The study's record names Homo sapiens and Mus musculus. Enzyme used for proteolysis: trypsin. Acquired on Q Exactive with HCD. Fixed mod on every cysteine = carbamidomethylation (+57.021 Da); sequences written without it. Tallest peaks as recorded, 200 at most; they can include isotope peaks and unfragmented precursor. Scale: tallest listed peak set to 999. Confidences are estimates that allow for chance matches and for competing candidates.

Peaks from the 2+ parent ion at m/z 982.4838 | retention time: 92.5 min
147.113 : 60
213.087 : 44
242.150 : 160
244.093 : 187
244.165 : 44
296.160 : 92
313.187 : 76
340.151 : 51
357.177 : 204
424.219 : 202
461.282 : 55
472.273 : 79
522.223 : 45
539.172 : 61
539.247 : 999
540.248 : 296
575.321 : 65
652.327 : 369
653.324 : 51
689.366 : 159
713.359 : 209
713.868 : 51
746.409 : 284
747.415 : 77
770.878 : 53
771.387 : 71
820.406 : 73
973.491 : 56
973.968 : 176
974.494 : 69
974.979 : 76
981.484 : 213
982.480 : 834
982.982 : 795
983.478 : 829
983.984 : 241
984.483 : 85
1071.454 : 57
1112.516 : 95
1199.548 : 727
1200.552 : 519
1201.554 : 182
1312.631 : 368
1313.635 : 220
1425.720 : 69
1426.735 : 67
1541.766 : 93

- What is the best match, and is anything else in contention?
  [-17.0265]-QALQDLLSEYMNNTGRK
Chance of being right: 0.99

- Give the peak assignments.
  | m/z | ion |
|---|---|
| 147.113 | y_1 |
| 461.282 | y_4 |
| 575.321 | y_5 |
| 689.366 | y_6 |
| 820.406 | y_7 |
| 1112.516 | y_9 |
| 1199.548 | y_10 |
| 1312.631 | y_11 |
| 1425.720 | y_12 |
| 713.359 | y_12^2 |
| 770.878 | y_13^2 |
| 296.160 | b_3 |
| 424.219 | b_4 |
| 539.247 | b_5 |
| 652.327 | b_6 |
| 522.223 | b_5-NH3 |
| 973.968 | p-NH3^2 |
| 982.480 | p^2 |
| 242.150 | internal LQ |
| 244.093 | internal QD |
| 313.187 | internal ALQ |
| 357.177 | internal LQD |
| 540.248 | b_5 iso1 |
| 982.982 | p^2 iso1 |
| 983.478 | p^2 iso2 |
| 983.984 | p^2 iso3 |
| 1200.552 | y_10 iso1 |
| 1201.554 | y_10 iso2 |
| 1313.635 | y_11 iso1 |
| 1426.735 | y_12 iso1 |

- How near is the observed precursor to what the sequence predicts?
  The deviation from the calculated m/z of 982.4807 is +3.1 ppm.

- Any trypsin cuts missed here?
  Missed cleavage count: 1; located after R16.

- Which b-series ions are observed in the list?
  b3, b4, b5 and b6.

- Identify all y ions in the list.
  y1, y4, y5, y6, y7, y9, y10, y11, y12 and y13.